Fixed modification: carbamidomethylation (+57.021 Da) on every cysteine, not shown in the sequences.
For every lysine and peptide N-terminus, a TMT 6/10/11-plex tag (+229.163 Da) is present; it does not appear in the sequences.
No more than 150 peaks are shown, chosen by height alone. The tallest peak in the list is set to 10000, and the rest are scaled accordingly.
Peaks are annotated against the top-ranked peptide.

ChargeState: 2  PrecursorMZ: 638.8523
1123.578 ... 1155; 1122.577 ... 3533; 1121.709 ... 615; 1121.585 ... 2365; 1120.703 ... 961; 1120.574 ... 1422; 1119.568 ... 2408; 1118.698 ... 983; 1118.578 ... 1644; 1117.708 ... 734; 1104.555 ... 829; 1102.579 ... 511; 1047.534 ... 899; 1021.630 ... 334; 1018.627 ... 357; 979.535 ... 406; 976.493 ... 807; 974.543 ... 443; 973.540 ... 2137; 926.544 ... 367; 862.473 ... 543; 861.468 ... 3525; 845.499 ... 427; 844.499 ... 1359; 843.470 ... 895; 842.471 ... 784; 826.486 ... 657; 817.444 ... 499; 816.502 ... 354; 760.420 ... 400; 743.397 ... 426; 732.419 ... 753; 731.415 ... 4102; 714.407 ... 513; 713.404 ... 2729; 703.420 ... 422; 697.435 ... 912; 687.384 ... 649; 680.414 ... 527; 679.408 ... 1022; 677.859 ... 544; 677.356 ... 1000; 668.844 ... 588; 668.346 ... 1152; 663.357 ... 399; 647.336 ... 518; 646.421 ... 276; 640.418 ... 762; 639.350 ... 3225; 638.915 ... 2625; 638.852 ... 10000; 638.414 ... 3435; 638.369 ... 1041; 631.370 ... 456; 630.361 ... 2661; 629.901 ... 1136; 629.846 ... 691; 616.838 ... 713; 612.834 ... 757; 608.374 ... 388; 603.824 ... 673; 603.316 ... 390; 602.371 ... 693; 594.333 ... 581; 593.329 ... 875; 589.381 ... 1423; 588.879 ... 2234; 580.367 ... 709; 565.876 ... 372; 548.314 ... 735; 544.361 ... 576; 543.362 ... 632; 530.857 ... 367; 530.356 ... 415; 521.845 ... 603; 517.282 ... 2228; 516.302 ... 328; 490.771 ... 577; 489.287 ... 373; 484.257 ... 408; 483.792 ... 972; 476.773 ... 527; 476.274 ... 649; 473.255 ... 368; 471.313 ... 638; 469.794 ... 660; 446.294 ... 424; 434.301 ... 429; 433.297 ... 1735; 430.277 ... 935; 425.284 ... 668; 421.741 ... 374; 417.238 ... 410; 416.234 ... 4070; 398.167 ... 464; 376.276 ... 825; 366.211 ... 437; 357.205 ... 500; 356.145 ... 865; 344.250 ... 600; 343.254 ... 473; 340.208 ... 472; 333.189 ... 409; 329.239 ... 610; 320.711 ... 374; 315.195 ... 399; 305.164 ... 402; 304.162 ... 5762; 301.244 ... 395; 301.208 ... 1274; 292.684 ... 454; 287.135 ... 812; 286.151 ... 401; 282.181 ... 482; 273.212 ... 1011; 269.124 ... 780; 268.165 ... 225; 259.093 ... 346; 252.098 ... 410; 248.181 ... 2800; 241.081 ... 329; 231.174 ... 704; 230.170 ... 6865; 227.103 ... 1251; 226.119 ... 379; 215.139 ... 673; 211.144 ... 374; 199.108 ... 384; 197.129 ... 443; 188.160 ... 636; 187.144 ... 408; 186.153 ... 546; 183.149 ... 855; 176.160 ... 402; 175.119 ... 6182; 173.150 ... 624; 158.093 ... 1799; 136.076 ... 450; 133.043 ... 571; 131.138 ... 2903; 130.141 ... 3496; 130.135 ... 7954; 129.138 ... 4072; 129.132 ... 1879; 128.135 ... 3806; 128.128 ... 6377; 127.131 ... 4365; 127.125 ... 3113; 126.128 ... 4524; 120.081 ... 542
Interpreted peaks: y1 at 175.119, y2 at 304.162, y5 at 647.336, y6 at 760.420, y7 at 861.468, y8 at 976.493, b1 at 301.208, b2 at 416.234, b3 at 517.282, b4 at 630.361, b5 at 731.415, b6 at 844.499, b7 at 973.540, b8 at 1102.579, y1-NH3 at 158.093, y2-H2O at 286.151, y2-NH3 at 287.135, y6-NH3 at 743.397, b5-H2O at 713.404, b6-H2O at 826.486, a1 at 273.212, a3 at 489.287, a4 at 602.371, a5 at 703.420, a6 at 816.502, prec-H2O++ at 629.846, prec++ at 638.852, int TL-CO at 187.144, int TL-H2O at 197.129, int TL at 215.139, int EE-H2O at 241.081, int EE at 259.093, whole tag at 230.170, reporter at 126.128, reporter at 127.125, reporter at 127.131, reporter at 128.128, reporter at 128.135, reporter at 129.132, reporter at 129.138, reporter at 130.135, reporter at 130.141, reporter at 131.138, whole tag M+1 at 231.174, y2 M+1 at 305.164, b2 M+1 at 417.238, b4 M+1 at 631.370, prec++ M+1 at 639.350, b5-H2O M+1 at 714.407, b5 M+1 at 732.419, b6 M+1 at 845.499, y7 M+1 at 862.473, b7 M+1 at 974.543
Plausible peptides:
- ADTLTLEER	99%
Formula: C51[13C]4H94N13[15N]O20; Bonds covered: 8 of 8; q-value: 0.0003; Protein match: Septin-9 (SEPTIN9, Q9UHD8); Precursor neutral mass: 1275.690 Da; Residues whose order the peaks leave open: none

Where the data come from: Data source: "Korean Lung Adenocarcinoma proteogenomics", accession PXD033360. Organism of origin: Homo sapiens. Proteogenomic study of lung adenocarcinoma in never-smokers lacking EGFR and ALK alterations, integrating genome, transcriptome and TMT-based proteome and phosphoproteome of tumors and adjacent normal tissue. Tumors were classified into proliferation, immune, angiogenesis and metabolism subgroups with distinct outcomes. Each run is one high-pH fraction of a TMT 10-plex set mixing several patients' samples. Recorded for this sample: material: lung tissue; clinical group: never-smoker lung adenocarcinoma without EGFR or ALK alteration; extract: tryptic peptides, high-pH reversed-phase fraction, global proteome; fraction: 12. Proteolytic enzyme: trypsin. The mass spectrometer used was Q Exactive, with HCD as the fragmentation method.